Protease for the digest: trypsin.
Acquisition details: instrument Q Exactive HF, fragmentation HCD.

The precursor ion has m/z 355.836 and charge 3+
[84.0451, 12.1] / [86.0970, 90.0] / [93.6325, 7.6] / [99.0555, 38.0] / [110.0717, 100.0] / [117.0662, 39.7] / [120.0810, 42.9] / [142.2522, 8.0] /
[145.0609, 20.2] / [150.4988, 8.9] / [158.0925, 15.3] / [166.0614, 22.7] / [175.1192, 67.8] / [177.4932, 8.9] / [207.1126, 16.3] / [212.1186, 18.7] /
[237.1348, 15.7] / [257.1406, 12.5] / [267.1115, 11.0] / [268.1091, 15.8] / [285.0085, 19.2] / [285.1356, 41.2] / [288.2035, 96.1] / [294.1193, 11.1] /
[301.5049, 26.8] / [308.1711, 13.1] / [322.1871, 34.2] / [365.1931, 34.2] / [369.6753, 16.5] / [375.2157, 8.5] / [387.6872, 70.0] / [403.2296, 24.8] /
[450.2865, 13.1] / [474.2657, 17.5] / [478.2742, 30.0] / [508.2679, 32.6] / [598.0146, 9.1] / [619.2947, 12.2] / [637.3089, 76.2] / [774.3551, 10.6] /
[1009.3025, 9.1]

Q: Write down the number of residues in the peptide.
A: 8 residues in total.

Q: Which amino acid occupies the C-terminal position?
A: Arginine, written R.

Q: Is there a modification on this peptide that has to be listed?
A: No modification to report.

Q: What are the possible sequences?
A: GSFHEWFR, probability 99%

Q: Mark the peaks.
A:
175.12,y1
322.19,y2
508.27,y3
637.31,y4
387.69,y5++
145.06,b2
158.09,y1-NH3
619.29,y4-H2O
117.07,a2
257.14,FH-CO internal
285.14,FH internal
84.05,imm E-H2O
110.07,imm H
120.08,imm F
Likely co-fragmented peptide: VHAGILADLR/3 at m/z 355.55, with b2 237.13, y2 288.20, b3 308.17, b4 365.19, y3 403.23, y4 474.27, b5 478.27